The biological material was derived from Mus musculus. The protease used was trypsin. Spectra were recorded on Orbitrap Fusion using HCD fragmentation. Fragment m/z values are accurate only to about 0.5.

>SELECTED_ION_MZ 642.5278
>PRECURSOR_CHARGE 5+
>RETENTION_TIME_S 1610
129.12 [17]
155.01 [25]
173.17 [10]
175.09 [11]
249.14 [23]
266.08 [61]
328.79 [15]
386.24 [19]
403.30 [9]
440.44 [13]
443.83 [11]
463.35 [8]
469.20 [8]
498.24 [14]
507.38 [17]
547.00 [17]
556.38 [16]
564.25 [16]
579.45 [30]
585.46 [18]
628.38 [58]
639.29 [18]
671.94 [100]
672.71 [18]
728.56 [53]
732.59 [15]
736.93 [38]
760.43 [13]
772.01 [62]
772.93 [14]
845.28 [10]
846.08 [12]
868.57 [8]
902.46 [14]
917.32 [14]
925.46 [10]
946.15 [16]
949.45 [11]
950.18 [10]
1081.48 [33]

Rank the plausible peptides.
- HQPPPIRNLHQSNFSLSGAQIDDNNPRR	99%

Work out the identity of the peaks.
y12^2 = 671.94 | y14^2 = 772.01 | b2 = 266.08 | y11^2 = 628.38 | y13^2 = 728.56 | b2-17 = 249.14 | y6^2 = 386.24 | b15^3 = 585.46 | y17^2 = 946.15 | b14^3 = 556.38 | y15^3 or y9^2 = 564.25 | y5^2 = 328.79 | y16^2 = 902.46 | y24^3 = 917.32 | b13^2 = 760.43 | y1 = 175.09 | y7^2 = 443.83 | b16-17^2 or b16-18^2 = 925.46 | y15^2 = 845.28 | b15-18^2 or y7-18 = 868.57

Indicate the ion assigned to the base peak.
m/z 671.94 is labelled y12^2, which refers to the last 12 residues (SGAQIDDNNPRR), charge 2+.

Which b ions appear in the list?
b2, b13, b14 and b15.

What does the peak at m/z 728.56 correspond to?
The ion y13^2 gives the peak at m/z 728.56; it corresponds to the last 13 residues (LSGAQIDDNNPRR), charge 2+.

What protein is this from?
Dihydropyrimidinase-related protein 1 (Crmp1, P97427), residues 526 to 553.